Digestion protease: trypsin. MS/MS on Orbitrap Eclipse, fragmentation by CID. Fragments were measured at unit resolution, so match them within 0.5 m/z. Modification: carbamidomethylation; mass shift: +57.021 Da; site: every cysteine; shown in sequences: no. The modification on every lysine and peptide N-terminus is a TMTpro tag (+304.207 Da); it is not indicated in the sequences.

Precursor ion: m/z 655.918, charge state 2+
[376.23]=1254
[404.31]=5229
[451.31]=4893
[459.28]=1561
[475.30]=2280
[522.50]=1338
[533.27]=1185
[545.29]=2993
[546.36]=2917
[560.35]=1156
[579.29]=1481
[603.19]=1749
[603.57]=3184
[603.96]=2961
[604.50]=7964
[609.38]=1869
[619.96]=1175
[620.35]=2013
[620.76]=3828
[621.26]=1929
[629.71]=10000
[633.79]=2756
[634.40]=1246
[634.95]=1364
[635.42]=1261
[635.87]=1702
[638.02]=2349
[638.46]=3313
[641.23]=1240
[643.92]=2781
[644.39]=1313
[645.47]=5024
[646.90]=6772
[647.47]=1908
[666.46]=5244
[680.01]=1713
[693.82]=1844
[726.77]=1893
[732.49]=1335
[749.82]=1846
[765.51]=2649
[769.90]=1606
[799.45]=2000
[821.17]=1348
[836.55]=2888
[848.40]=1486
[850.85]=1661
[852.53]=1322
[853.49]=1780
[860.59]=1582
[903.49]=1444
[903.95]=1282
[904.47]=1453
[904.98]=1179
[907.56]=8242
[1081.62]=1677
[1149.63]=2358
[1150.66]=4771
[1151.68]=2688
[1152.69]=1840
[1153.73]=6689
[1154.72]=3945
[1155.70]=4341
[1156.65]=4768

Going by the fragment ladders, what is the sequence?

The neutral mass of the precursor (m/z 655.918, 2+) is 1309.821 Da.

The y series goes from the C-terminus, and its starting value is water plus a proton (19.018):
y1 451.31: +432.29 = K(+304.21)
y2 579.29: +127.98 = Q
y3 666.46: +87.17 = S
y4 765.51: +99.05 = V
y5 836.55: +71.04 = A
y6 907.56: +71.01 = A
Final y -> MH+: 403.27 = V with the terminal +304.21

b ions, from the N-terminus, starting at a proton (1.007):
b1 404.31: +403.30 = V with the terminal +304.21
b2 475.30: +70.99 = A
b3 546.36: +71.06 = A
b4 645.47: +99.11 = V
b5 732.49: +87.02 = S
b6 860.59: +128.10 = Q
From the end of the b ladder to the whole peptide (MH+, less water): 432.23 = K(+304.21)

Result: VAAVSQK, 1309.821 Da (calculated).

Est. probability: 99%
Assignments:
mz,ion
376.23,a1
404.31,b1
451.31,y1
475.30,b2
546.36,b3
579.29,y2
645.47,b4
646.90,prec-H2O^2
666.46,y3
732.49,b5
765.51,y4
836.55,y5
860.59,b6
907.56,y6